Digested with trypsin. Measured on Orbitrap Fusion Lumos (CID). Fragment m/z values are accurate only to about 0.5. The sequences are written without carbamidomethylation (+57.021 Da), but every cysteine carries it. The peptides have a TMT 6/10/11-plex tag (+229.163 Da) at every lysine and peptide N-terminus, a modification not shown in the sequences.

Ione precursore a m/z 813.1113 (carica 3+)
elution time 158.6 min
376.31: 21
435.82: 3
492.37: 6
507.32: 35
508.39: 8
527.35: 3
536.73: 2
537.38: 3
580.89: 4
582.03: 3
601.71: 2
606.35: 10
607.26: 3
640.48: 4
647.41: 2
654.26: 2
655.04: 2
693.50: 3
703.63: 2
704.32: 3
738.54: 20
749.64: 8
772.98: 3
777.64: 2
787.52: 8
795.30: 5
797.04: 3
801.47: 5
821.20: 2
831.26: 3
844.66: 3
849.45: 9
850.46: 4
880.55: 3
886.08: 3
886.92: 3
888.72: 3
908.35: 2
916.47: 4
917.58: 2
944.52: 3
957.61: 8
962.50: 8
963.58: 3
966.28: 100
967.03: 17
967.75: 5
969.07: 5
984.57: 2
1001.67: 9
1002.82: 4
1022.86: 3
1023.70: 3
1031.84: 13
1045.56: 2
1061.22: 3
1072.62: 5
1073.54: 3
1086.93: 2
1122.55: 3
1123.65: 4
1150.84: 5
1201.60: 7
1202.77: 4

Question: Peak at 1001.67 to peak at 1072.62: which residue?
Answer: Here the gap is 70.95, a match for alanine (A) with its residue mass of 71.04.

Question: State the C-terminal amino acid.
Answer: Lysine, i.e. K.

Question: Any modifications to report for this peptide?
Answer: Modifications to report: none.

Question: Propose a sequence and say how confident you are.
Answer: SPLLFTLAENCIDQVMK (firm, 99%)

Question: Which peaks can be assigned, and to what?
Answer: 376.31 y_1 | 507.32 y_2 | 508.39 y_2 M+1 | 527.35 b_3 | 606.35 y_3 | 607.26 y_3 M+1 | 640.48 b_4 | 738.54 b_11++ | 787.52 b_5 | 849.45 y_5 | 850.46 y_5 M+1 | 916.47 b_14++ | 944.52 y_6-H2O | 962.50 y_6 | 963.58 y_6 M+1 | 966.28 b_15++ | 1001.67 b_7 | 1002.82 b_7 M+1 | 1031.84 b_16++ | 1061.22 y_16++ | 1072.62 b_8 | 1073.54 b_8 M+1 | 1122.55 y_7

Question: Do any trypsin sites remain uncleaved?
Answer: Zero missed sites.